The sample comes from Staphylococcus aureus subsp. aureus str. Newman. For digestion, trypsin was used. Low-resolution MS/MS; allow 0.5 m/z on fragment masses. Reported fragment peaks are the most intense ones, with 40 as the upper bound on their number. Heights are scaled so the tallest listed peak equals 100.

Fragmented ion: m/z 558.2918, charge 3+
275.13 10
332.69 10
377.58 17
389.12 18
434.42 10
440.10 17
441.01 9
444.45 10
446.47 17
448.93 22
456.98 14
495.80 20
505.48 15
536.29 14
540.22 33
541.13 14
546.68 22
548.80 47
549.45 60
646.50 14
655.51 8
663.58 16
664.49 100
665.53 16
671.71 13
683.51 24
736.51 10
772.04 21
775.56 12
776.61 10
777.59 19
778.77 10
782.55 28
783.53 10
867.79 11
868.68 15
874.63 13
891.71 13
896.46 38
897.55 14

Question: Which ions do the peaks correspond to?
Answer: y5 = 664.49 | y4 = 549.45 | b8 = 896.46 | b7 = 782.55 | b6 = 683.51 | b8++ = 448.93 | y8++ = 495.80 | y6 = 777.59 | y7++ = 446.47 | y5 isotope = 665.53 | b9++ = 505.48 | b8 isotope = 897.55 | y5-H2O = 646.50 | y7 = 891.71 | y3 = 434.42 | b7 isotope = 783.53 | y6 isotope = 778.77

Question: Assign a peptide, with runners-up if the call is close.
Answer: SNER(+10.01)GEVNIDDLK(+8.01)R(+10.01) (very strong)

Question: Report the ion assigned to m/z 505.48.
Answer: The peak at m/z 505.48 comes from b9++, that is, the first 9 residues (SNERGEVNI), charge 2+.

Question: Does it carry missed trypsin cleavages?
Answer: No missed cleavages.

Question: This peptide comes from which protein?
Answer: Probable glycine dehydrogenase (decarboxylating) subunit 2 (gcvPB, A6QH79), residues 192 to 205.